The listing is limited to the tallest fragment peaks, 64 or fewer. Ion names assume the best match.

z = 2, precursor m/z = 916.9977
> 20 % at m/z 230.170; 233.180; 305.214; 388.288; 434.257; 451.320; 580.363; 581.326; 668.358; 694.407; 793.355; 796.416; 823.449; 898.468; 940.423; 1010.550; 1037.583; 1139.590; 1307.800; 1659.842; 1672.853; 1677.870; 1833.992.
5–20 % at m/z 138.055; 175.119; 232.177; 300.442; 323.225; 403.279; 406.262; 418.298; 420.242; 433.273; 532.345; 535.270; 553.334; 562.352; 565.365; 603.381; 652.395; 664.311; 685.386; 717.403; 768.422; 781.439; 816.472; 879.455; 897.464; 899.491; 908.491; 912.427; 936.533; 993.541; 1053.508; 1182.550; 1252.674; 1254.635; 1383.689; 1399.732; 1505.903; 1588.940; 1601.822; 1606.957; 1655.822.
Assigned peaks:
- 305.214: cleaved tag
- 406.262: a1
- 434.257: b1
- 451.320: y1
- 553.334: a2
- 562.352: y2-H2O
- 580.363: y2
- 581.326: b2
- 668.358: b3
- 694.407: y3
- 768.422: a4
- 796.416: b4
- 823.449: y4
- 879.455: b5-H2O
- 897.464: b5
- 908.491: precursor-NH3++
- 936.533: y5
- 1010.550: b6
- 1037.583: y6
- 1139.590: b7
- 1252.674: y8
- 1399.732: y9
Likeliest peptide: [TMTpro]-EFSQTLENEK[TMTpro] [near certain]
Monoisotopic mass: 1831.9813 Da
Precursor error: -0.2 ppm
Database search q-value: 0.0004
Protein: Golgin subfamily B member 1 (GOLGB1, Q14789)
Observed mass: 1831.981 Da

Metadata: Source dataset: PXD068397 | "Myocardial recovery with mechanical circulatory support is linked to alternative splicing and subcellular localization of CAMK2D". The specimen is from Homo sapiens. Proteolytic enzyme: trypsin. Measured on Q Exactive HF-X. Multiply charged fragments may be listed at their singly charged m/z, since the data were charge-deconvoluted.